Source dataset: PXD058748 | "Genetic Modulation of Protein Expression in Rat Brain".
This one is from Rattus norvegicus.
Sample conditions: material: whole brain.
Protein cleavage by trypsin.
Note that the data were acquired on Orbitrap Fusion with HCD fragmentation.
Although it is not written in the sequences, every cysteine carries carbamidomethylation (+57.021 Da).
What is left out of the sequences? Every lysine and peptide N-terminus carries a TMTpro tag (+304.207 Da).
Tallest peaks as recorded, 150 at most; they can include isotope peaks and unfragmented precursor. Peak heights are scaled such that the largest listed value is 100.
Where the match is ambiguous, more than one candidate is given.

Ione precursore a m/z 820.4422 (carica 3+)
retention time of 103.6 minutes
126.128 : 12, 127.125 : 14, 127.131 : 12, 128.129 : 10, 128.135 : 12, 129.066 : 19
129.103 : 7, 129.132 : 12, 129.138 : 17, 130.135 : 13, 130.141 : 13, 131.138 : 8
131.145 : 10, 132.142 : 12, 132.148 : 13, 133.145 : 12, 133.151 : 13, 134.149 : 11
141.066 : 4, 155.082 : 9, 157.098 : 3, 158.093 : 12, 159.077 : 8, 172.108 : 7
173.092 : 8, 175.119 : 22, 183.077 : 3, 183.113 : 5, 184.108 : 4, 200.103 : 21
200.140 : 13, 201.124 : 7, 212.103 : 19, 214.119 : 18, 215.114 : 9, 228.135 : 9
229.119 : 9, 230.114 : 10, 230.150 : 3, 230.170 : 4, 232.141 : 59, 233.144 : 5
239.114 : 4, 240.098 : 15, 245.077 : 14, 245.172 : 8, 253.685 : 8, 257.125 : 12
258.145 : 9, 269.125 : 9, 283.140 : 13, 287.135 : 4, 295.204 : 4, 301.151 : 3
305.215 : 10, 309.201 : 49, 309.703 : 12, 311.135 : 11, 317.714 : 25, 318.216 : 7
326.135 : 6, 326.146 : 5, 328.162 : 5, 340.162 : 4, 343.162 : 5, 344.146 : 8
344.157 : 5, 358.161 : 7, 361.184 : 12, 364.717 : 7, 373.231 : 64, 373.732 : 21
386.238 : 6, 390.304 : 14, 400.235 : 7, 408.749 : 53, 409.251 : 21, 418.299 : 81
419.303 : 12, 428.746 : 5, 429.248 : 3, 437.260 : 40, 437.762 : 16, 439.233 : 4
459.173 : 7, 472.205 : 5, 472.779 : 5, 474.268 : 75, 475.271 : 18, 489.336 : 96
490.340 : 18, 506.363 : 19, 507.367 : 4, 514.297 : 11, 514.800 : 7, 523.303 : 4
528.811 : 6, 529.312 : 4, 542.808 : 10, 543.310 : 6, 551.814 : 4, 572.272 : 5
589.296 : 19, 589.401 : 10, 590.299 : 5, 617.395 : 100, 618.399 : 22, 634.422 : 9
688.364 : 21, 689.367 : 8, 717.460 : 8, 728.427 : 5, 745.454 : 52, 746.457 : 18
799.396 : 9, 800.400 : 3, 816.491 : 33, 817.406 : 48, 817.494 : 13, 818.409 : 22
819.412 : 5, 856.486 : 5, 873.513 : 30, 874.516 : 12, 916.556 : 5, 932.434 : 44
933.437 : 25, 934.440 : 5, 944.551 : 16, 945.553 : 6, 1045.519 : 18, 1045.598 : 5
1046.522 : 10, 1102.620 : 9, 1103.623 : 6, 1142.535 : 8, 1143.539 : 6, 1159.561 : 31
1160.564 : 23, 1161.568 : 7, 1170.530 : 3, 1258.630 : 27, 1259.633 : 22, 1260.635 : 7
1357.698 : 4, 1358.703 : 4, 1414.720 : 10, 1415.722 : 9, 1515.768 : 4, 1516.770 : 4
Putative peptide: LAQQAGATGVVNIDEVDLEGR, probability 99%
Mods: only the fixed ones
Formula: C98[13C]7H176N28[15N]2O37
Theoretical neutral mass: 2458.2988 Da
Mass error: +2.4 ppm
Bond coverage: 20 of 20
Organism: Rattus norvegicus
Annotation: tag reporter at 126.128, tag reporter at 127.125, tag reporter at 127.131, tag reporter at 128.129, tag reporter at 128.135, internal AG at 129.066, internal GV-CO at 129.103, tag reporter at 129.132, tag reporter at 129.138, tag reporter at 130.135, tag reporter at 130.141, tag reporter at 131.138, tag reporter at 131.145, tag reporter at 132.142, tag reporter at 132.148, tag reporter at 133.145, tag reporter at 133.151, tag reporter at 134.149, internal TG-H2O at 141.066, internal AT-H2O at 155.082, internal GV at 157.098, y1-NH3 at 158.093, internal TG at 159.077, internal AQ-CO at 172.108, internal AT at 173.092, y1 at 175.119, internal AQ at 200.103, internal NI-CO at 200.140, internal ID-CO at 201.124, internal GAT-H2O at 212.103, internal VN at 214.119, y2-NH3 at 215.114, internal NI at 228.135, internal ID at 229.119, internal GAT at 230.114, y2 at 232.141, y2 13C at 233.144, internal DE at 245.077, internal QQ at 257.125, internal TGV at 258.145, internal GATG at 287.135, internal AGAT at 301.151, whole tag at 305.215, internal DEV-H2O at 326.135, internal AQQ at 328.162, internal NID at 343.162, internal DEV at 344.146, y3-NH3 at 344.157, internal IDE at 358.161, y3 at 361.184, a1 at 390.304, b1 at 418.299, b1 13C at 419.303, internal DEVD at 459.173, internal NIDE at 472.205, y4 at 474.268, y4 13C at 475.271, b2 at 489.336, b2 13C at 490.340, y5-NH3 at 572.272, y5 at 589.296, a3 at 589.401, y5 13C at 590.299, b3 at 617.395, b3 13C at 618.399, y6 at 688.364, y6 13C at 689.367, a4 at 717.460, b4-NH3 at 728.427, b4 at 745.454, b4 13C at 746.457, y7-H2O at 799.396, y7-H2O 13C at 800.400, b5 at 816.491, y7 at 817.406, b5 13C at 817.494, y7 13C at 818.409, y7 13C2 at 819.412, b6-NH3 at 856.486, b6 at 873.513, b6 13C at 874.516, a7 at 916.556, y8 at 932.434, y8 13C at 933.437, y8 13C2 at 934.440, b7 at 944.551, b7 13C at 945.553, y9 at 1045.519, b8 at 1045.598, y9 13C at 1046.522, b9 at 1102.620, b9 13C at 1103.623, y10-NH3 at 1142.535, y10-NH3 13C at 1143.539, y10 at 1159.561, y10 13C at 1160.564, y10 13C2 at 1161.568, y11 at 1258.630, y11 13C at 1259.633, y11 13C2 at 1260.635, y12 at 1357.698, y12 13C at 1358.703, y13 at 1414.720, y13 13C at 1415.722, y14 at 1515.768, y14 13C at 1516.770